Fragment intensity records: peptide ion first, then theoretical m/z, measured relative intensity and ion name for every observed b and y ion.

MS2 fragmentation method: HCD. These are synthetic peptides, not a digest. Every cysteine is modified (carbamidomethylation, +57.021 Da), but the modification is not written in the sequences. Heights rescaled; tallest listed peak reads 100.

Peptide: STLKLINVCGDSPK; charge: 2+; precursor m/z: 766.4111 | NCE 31
147.113: 6.0 = y1
189.087: 16.0 = b2
244.166: 36.0 = y2
302.171: 7.0 = b3
331.198: 37.0 = y3
430.266: 18.0 = b4
446.225: 4.0 = y4
503.246: 16.0 = y5
543.350: 66.0 = b5
615.829: 48.0 = y11^2
656.434: 25.0 = b6
663.277: 36.0 = y6
672.371: 25.0 = y12^2
722.895: 5.0 = y13^2
762.345: 21.0 = y7
770.477: 4.0 = b7
869.545: 7.0 = b8
876.388: 75.0 = y8
989.472: 100.0 = y9
1029.576: 2.0 = b9
1102.556: 98.0 = y10
1201.625: 8.0 = b11
1230.651: 23.0 = y11
1288.657: 6.0 = b12
1343.735: 5.0 = y12

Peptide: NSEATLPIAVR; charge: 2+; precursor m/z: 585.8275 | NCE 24
175.119: 4.0 = y1
202.082: 39.0 = b2
274.187: 2.0 = y2
278.184: 2.0 = y5^2
331.125: 25.0 = b3
345.224: 4.0 = y3
402.162: 14.0 = b4
458.309: 2.0 = y4
485.290: 1.0 = y9^2
503.210: 7.0 = b5
528.806: 2.0 = y10^2
555.361: 100.0 = y5
616.294: 6.0 = b6
668.445: 26.0 = y6
769.493: 51.0 = y7
840.530: 54.0 = y8
969.573: 25.0 = y9

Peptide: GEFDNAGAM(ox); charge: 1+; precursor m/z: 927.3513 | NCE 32
166.053: 100.0 = y1
187.071: 21.0 = b2
237.090: 55.0 = y2
294.112: 41.0 = y3
334.140: 12.0 = b3
365.149: 50.0 = y4
449.167: 16.0 = b4
634.247: 27.0 = b6

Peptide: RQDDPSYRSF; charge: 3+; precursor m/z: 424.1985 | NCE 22
166.086: 15.4 = y1
253.118: 1.5 = y2
258.114: 7.7 = b4^2
285.167: 7.7 = b2
286.645: 3.1 = y4^2
306.640: 10.8 = b5^2
350.156: 3.1 = b6^2
378.687: 44.6 = y6^2
400.194: 20.0 = b3
409.219: 10.8 = y3
509.739: 3.1 = b8^2
515.221: 100.0 = b4
553.255: 4.6 = b9^2
572.283: 55.4 = y4
612.274: 7.7 = b5
659.315: 38.5 = y5
699.306: 4.6 = b6
756.367: 20.0 = y6

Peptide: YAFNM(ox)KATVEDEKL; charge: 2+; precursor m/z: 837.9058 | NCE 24
235.108: 43.0 = b2
260.197: 77.0 = y2
382.176: 14.0 = b3
389.239: 100.0 = y3
496.219: 9.0 = b4
504.266: 40.0 = y4
633.309: 45.0 = y5
643.254: 18.0 = b5
643.790: 17.0 = b11^2
647.321: 28.0 = y11^2
708.311: 23.0 = b12^2
720.856: 81.0 = y12^2
732.377: 18.0 = y6
756.374: 31.0 = y13^2
771.349: 13.0 = b6
772.359: 70.0 = b13^2
833.425: 34.0 = y7
842.387: 31.0 = b7
904.462: 48.0 = y8
943.434: 29.0 = b8
1032.557: 22.0 = y9
1042.503: 28.0 = b9
1171.545: 26.0 = b10
1179.593: 17.0 = y10
1286.572: 68.0 = b11
1293.635: 15.0 = y11
1415.615: 56.0 = b12

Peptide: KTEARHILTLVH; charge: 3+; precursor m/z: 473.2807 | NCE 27
156.077: 100.0 = y1
230.150: 2.0 = b2
255.145: 10.0 = y2
359.193: 1.0 = b3
362.198: 4.0 = b6^2
368.229: 3.0 = y3
416.756: 3.0 = y7^2
418.741: 10.0 = b7^2
475.283: 7.0 = b8^2
525.806: 12.0 = b9^2
530.325: 12.0 = y9^2
582.361: 37.0 = y5
586.331: 3.0 = b5
594.846: 27.0 = y10^2
631.883: 26.0 = b11^2
645.370: 77.0 = y11^2
695.445: 2.0 = y6
723.390: 2.0 = b6
832.504: 2.0 = y7
1163.690: 1.0 = b10

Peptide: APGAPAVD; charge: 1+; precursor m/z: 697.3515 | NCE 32
169.097: 38.0 = b2
226.119: 26.0 = b3
233.113: 16.0 = y2
297.156: 31.0 = b4
394.208: 12.0 = b5
401.203: 100.0 = y4
465.246: 15.0 = b6
472.240: 5.0 = y5
564.314: 19.0 = b7
626.314: 14.0 = y7

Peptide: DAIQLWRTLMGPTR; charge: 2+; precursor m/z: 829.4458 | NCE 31
175.119: 12.0 = y1
187.071: 4.0 = b2
300.155: 6.0 = b3
373.219: 1.0 = y3
428.214: 8.0 = b4
430.241: 7.0 = y4
541.298: 5.0 = b5
559.300: 1.0 = y9^2
561.281: 4.0 = y5
615.842: 3.0 = y10^2
674.365: 3.0 = y6
679.872: 5.0 = y11^2
736.414: 1.0 = y12^2
771.932: 100.0 = y13^2
775.413: 9.0 = y7
883.478: 3.0 = b7
984.526: 2.0 = b8
1097.610: 3.0 = b9
1228.651: 11.0 = b10
1285.672: 4.0 = b11
1483.773: 5.0 = b13

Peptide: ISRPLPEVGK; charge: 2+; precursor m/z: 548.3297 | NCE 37
147.113: 23.0 = y1
201.123: 3.0 = b2
204.134: 54.0 = y2
303.203: 20.0 = y3
332.711: 7.0 = b6^2
357.224: 15.0 = b3
397.232: 3.0 = b7^2
432.245: 1.0 = y4
454.277: 2.0 = b4
491.788: 1.0 = y9^2
529.298: 11.0 = y5
567.361: 32.0 = b5
664.414: 2.0 = b6
739.435: 4.0 = y7
793.457: 100.0 = b7
892.525: 12.0 = b8
895.536: 1.0 = y8
949.547: 11.0 = b9
982.568: 4.0 = y9

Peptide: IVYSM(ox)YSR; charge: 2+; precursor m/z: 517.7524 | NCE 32
175.119: 4.2 = y1
213.160: 33.3 = b2
262.151: 3.1 = y2
330.145: 1.0 = y5^2
376.223: 1.0 = b3
411.676: 7.3 = y6^2
425.214: 7.3 = y3
572.250: 10.4 = y4
659.282: 33.3 = y5
822.345: 100.0 = y6
921.413: 15.6 = y7

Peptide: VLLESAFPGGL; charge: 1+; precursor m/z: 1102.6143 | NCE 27
213.160: 5.0 = b2
246.145: 2.0 = y3
326.244: 5.0 = b3
343.198: 100.0 = y4
455.286: 12.0 = b4
490.266: 67.0 = y5
542.318: 5.0 = b5
561.303: 2.0 = y6
613.356: 63.0 = b6
648.335: 3.0 = y7
760.424: 43.0 = b7
777.378: 2.0 = y8
857.477: 2.0 = b8
890.462: 2.0 = y9
914.498: 2.0 = b9
971.520: 2.0 = b10

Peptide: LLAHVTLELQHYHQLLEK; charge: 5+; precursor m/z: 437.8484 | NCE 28
147.113: 91.9 = y1
227.175: 35.6 = b2
276.155: 51.7 = y2
384.224: 6.9 = y6^2
389.239: 57.5 = y3
435.271: 18.4 = b4
436.907: 28.7 = y10^3
465.756: 34.5 = y7^2
502.324: 42.5 = y4
519.284: 28.7 = b13^3
534.285: 95.4 = y8^2
551.298: 20.7 = y13^3
561.970: 10.3 = b14^3
598.315: 24.1 = y9^2
630.007: 26.4 = y15^3
635.388: 29.9 = b6
653.686: 6.9 = y16^3
654.857: 100.0 = y10^2
719.378: 98.8 = y11^2
767.441: 49.4 = y6
775.920: 42.5 = y12^2
778.423: 5.7 = b13^2
826.444: 40.2 = y13^2
875.978: 5.7 = y14^2
877.514: 19.5 = b8
930.504: 34.5 = y7
1067.563: 8.0 = y8

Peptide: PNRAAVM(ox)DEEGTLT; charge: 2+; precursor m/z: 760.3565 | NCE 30
120.066: 10.9 = y1
212.103: 6.5 = b2
233.150: 56.5 = y2
334.197: 6.5 = y3
368.204: 21.7 = b3
436.208: 37.0 = b8^2
439.241: 17.4 = b4
500.729: 45.7 = b9^2
510.278: 37.0 = b5
565.251: 69.6 = b10^2
593.761: 71.7 = b11^2
609.347: 58.7 = b6
644.285: 100.0 = b12^2
649.304: 6.5 = y6
700.827: 15.2 = b13^2
756.382: 30.4 = b7
871.409: 34.8 = b8
1000.452: 32.6 = b9
1129.494: 43.5 = b10
1186.516: 28.3 = b11
1287.563: 52.2 = b12

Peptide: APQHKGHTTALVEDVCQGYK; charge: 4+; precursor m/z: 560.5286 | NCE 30
147.113: 13.0 = y1
169.097: 2.0 = b2
297.156: 1.0 = b3
310.176: 6.0 = y2
328.147: 9.0 = y5^2
367.198: 14.0 = y3
377.681: 5.0 = y6^2
434.215: 2.0 = b4
495.256: 15.0 = y4
515.265: 32.0 = b10^2
571.807: 100.0 = b11^2
621.341: 59.0 = b12^2
648.320: 3.0 = y17^3
655.287: 71.0 = y5
685.862: 17.0 = b13^2
743.376: 63.0 = b14^2
754.355: 17.0 = y6
792.910: 9.0 = b15^2
869.382: 62.0 = y7
998.425: 17.0 = y8